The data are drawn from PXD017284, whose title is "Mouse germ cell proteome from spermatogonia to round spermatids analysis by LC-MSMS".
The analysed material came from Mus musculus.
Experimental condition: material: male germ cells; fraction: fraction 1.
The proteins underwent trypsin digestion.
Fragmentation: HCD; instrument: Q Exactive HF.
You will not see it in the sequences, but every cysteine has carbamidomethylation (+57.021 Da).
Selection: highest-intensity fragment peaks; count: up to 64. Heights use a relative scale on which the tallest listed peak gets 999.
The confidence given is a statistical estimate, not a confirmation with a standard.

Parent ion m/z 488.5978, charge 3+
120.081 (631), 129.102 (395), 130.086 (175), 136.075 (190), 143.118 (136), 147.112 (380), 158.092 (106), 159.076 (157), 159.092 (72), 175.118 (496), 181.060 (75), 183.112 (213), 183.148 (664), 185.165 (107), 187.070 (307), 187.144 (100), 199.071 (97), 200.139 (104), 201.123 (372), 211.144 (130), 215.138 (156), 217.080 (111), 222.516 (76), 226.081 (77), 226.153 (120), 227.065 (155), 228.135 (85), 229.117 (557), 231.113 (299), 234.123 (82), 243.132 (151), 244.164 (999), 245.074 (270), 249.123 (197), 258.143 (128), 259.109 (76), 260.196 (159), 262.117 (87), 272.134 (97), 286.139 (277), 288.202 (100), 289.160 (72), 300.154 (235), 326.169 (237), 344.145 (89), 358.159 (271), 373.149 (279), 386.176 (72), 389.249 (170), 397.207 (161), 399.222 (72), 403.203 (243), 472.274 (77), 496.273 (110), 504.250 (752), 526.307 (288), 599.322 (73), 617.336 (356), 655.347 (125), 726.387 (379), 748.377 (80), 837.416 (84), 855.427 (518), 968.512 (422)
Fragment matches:
m/z 175.118: y1
m/z 288.202: y2
m/z 389.249: y3
m/z 526.307: y4
m/z 655.347: y5
m/z 726.387: y6
m/z 855.427: y7
m/z 968.512: y8
m/z 211.144: b2
m/z 326.169: b3
m/z 397.207: b4
m/z 496.273: b5
m/z 158.092: y1-NH3
m/z 837.416: y7-H2O
m/z 183.148: a2
m/z 286.139: int(DAV)
m/z 300.154: int(LDA)
m/z 399.222: int(LDAV)
Peptide call: PLDAVIEAEHTLR - 99%
PTMs: none
Error: -4.4 ppm
Explained intensity: 32%
Bond coverage: 11 of 12
Protein: ATP-dependent RNA helicase A (Dhx9, E9QNN1)
Taxon: Mus musculus
Measured neutral mass: 1462.772 Da
Residues the ladder does not order: P1-L2